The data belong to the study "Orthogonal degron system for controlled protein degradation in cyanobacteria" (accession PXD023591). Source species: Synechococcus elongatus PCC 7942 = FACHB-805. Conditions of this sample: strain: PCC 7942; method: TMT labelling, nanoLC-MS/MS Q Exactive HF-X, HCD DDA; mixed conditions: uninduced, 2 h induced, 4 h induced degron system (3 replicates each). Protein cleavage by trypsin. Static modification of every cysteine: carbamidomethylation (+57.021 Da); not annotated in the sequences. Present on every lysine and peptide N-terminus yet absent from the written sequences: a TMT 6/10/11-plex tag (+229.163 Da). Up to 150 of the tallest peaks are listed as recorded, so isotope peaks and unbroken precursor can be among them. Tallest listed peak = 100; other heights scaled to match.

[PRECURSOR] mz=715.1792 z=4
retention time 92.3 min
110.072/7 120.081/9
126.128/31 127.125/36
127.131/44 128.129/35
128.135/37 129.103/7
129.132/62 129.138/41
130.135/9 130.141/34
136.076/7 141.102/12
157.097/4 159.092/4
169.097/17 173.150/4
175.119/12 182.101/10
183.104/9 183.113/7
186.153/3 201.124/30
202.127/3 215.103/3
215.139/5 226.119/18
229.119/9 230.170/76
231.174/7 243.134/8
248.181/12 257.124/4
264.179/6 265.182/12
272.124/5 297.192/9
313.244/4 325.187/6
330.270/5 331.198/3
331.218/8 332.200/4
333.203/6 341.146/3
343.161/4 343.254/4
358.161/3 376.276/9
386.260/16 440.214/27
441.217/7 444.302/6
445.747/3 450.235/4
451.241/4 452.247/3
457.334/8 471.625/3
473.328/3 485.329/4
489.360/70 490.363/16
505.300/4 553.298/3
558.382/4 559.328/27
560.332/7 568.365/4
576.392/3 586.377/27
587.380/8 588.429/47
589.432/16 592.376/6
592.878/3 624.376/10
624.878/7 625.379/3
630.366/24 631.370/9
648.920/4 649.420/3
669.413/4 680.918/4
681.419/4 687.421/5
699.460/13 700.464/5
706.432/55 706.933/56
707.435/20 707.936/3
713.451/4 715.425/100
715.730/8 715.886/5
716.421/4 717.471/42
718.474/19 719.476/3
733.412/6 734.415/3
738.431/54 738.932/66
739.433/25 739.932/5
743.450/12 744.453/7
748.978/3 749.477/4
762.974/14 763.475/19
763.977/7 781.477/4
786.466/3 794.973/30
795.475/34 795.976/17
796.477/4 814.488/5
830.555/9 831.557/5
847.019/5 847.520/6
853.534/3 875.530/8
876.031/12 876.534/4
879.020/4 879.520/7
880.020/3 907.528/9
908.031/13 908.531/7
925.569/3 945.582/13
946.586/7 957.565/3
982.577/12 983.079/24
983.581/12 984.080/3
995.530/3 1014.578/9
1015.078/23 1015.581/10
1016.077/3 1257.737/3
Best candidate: TIDALM[Oxidation]KLDLPAGVDIEVKL (99%)
Chemical formula: C121[13C]12H228N25[15N]3O37S
Monoisotopic mass: 2856.6855 Da
Precursor mass error: +0.8 ppm
Bond coverage: 16 of 19
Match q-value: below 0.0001
Protein match: Small ribosomal subunit protein uS10 (rpsJ, Q31PV6)
Residues: 86-105
Precursor neutral mass: 2856.688 Da
Residues the ladder does not order: M6-K7, P11-A12, K19-L20
Fragment matches:
  126.128 reporter
  127.125 reporter
  127.131 reporter
  128.129 reporter
  128.135 reporter
  129.132 reporter
  129.138 reporter
  130.135 reporter
  130.141 reporter
  226.119 internal PAG
  230.170 whole tag
  231.174 whole tag+i
  272.124 internal GVD
  325.187 internal PAGV
  331.218 b1
  343.161 internal AGVD
  358.161 internal DIE
  440.214 internal PAGVD
  441.217 internal PAGVD+i
  444.302 b2
  489.360 y2
  490.363 y2+i
  553.298 internal PAGVDI
  559.328 b3
  560.332 b3+i
  586.377 internal KLD
  587.380 internal KLD+i
  588.429 y3
  589.432 y3+i
  624.376 b7²⁺
  624.878 b7²⁺+i
  625.379 b7²⁺+2i
  630.366 b4
  631.370 b4+i
  680.918 b8²⁺
  681.419 b8²⁺+i
  699.460 y4-H2O
  700.464 y4-H2O+i
  717.471 y4
  718.474 y4+i
  719.476 y4+2i
  733.412 internal M[Oxidation]KLD
  734.415 internal M[Oxidation]KLD+i
  738.431 b9²⁺
  738.932 b9²⁺+i
  739.433 b9²⁺+2i
  739.932 b9²⁺+3i
  743.450 b5
  744.453 b5+i
  786.466 b10-NH3²⁺
  794.973 b10²⁺
  795.475 b10²⁺+i
  795.976 b10²⁺+2i
  796.477 b10²⁺+3i
  830.555 y5
  831.557 y5+i
  879.020 b12²⁺
  879.520 b12²⁺+i
  880.020 b12²⁺+2i
  907.528 b13²⁺
  908.031 b13²⁺+i
  908.531 b13²⁺+2i
  945.582 y6
  946.586 y6+i
  1014.578 b15²⁺